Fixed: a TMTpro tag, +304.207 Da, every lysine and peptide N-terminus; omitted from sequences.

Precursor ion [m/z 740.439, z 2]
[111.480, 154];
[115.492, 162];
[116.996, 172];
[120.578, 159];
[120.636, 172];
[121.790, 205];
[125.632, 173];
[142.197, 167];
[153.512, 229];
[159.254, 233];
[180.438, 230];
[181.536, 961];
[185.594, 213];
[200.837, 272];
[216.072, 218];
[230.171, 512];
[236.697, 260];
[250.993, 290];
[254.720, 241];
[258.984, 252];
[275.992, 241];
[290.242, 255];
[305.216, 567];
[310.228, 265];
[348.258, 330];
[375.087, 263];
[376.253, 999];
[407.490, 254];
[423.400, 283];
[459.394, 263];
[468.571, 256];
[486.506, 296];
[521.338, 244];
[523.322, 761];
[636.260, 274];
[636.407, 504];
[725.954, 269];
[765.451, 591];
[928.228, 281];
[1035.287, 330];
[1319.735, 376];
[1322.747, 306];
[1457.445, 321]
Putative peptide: AFLEKTY, probability 90%
PTMs: only the fixed ones | Chemical formula: C58[13C]14H112N10[15N]4O18 | Matched intensity: 27% | Cleavages seen: 4 of 6 | Source protein: Low molecular weight phosphotyrosine protein phosphatase (Acp1, Q9D358) | Position in protein: 152-158 | Order not fixed by the main ion series: K5-Y7
Explained peaks: b1+ +A = 376.253; b2+ +F = 523.322; b3+ +L = 636.407; b4+ +E = 765.451; a1+ = 348.258; cleaved tag = 305.216

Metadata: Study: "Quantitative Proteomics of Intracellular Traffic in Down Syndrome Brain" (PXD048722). Organism(s): Mus musculus. Recorded for this sample: strain: Ts65Dn x B6C3F1 offspring; material: cerebral cortex synaptic fraction; extract: Triton-insoluble synaptic fraction. Protein digestion was performed with trypsin. Instrument = Orbitrap Fusion.